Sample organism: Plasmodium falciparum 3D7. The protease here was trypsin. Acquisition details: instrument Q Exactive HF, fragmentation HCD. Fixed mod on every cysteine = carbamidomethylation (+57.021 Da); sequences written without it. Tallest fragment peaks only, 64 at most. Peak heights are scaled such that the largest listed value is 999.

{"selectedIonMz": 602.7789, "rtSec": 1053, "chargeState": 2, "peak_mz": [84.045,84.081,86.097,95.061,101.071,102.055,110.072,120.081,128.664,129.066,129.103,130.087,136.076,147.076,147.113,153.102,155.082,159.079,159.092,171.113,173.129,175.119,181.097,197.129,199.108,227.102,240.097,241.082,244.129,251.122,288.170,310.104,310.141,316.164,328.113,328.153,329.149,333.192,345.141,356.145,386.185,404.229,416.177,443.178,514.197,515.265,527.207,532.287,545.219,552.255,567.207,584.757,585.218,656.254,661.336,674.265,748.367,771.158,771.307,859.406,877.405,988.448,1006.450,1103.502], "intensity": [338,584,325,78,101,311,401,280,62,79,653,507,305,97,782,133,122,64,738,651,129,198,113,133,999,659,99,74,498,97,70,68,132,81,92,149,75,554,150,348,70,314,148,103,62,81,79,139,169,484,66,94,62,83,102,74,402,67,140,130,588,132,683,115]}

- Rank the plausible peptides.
  - TPEESEQAWK (99%)

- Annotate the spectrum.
  84.045 immonium E-H2O; 84.081 immonium K-NH3; 101.071 immonium Q; 102.055 immonium E; 129.103 y1-H2O; 130.087 y1-NH3; 147.113 y1; 159.092 immonium W; 171.113 a2; 181.097 b2-H2O; 199.108 b2; 227.102 internal PE; 310.141 b3-H2O; 316.164 y2-NH3; 328.153 b3; 329.149 internal EQA; 333.192 y2; 345.141 internal SEQ; 356.145 internal PEE; 386.185 internal QAW; 404.229 y3; 416.177 internal SEQA; 443.178 internal PEES; 515.265 y4-NH3; 532.287 y4; 552.255 y9(2+); 661.336 y5; 748.367 y6; 859.406 y7-H2O; 877.405 y7; 988.448 y8-H2O; 1006.450 y8; 1103.502 y9

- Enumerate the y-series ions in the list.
  y1, y2, y3, y4, y5, y6, y7, y8 and y9.

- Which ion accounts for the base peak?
  m/z 199.108 is due to b2, that is, the first 2 residues (TP), charge 1+.